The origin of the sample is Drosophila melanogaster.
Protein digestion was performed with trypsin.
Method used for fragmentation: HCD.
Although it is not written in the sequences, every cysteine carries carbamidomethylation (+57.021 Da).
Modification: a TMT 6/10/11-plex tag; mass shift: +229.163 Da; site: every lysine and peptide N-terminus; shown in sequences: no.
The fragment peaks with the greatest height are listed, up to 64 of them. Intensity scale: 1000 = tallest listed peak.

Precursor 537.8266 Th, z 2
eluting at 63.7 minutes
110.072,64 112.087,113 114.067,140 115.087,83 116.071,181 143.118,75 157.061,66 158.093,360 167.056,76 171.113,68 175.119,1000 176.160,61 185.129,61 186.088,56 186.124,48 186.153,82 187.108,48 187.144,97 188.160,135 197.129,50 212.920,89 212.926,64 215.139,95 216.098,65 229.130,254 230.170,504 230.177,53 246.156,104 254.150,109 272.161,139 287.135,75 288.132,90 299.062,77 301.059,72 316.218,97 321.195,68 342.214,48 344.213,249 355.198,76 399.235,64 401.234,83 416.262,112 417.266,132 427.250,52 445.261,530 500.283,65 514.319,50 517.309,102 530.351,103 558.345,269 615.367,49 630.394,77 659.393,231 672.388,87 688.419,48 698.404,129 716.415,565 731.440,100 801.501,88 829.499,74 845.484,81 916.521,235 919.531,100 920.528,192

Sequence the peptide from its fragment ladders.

A neutral mass of 1073.639 Da follows from the precursor at m/z 537.8266 with charge 2+.

The y-ion series, read from the C-terminus, with a start of 19.018 (water plus a proton):
y1 175.119: +156.101 = R
y2 246.156: +71.037 = A
y4 416.262: +170.106 = a gap that could be A + V, or G + L/I
y5 517.309: +101.047 = T
y6 630.394: +113.085 = L/I
y7 731.440: +101.046 = T
Spacing between the final y ion and MH+: 343.21 = N with the terminal +229.16

b series | from N-terminus | start H+ (1.007):
b1 344.213: +343.206 = N with the terminal +229.16
b2 445.261: +101.048 = T
b3 558.345: +113.084 = L/I
b4 659.393: +101.048 = T
b5 716.415: +57.022 = G
b6 829.499: +113.084 = L/I
Whole peptide (MH+, less water) minus the last b ion: 227.14 = a gap that could be A + R, or L/I + N, or Q + V

The peptide matched here is NTLTGLAR; its mass is calculated as 1073.640 Da. Telling L from I takes more than these masses.

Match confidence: very high
Ion assignments: 112.09 Imm-R-NH3; 143.12 int(GL-CO); 158.09 y1-NH3; 171.11 int(GL); 175.12 y1; 185.13 int(LA); 187.14 int(TL-CO); 197.13 int(TL-H2O); 215.14 int(TL); 229.13 y2-NH3; 230.17 cleaved tag; 246.16 y2; 254.15 int(LTG-H2O); 272.16 int(LTG); 316.22 a1; 342.21 y3-NH3; 344.21 b1; 399.24 y4-NH3; 416.26 y4; 417.27 a2; 427.25 b2-H2O; 445.26 b2; 500.28 y5-NH3; 517.31 y5; 530.35 a3; 558.35 b3; 630.39 y6; 659.39 b4; 688.42 a5; 698.40 b5-H2O; 716.42 b5; 731.44 y7; 801.50 a6; 829.50 b6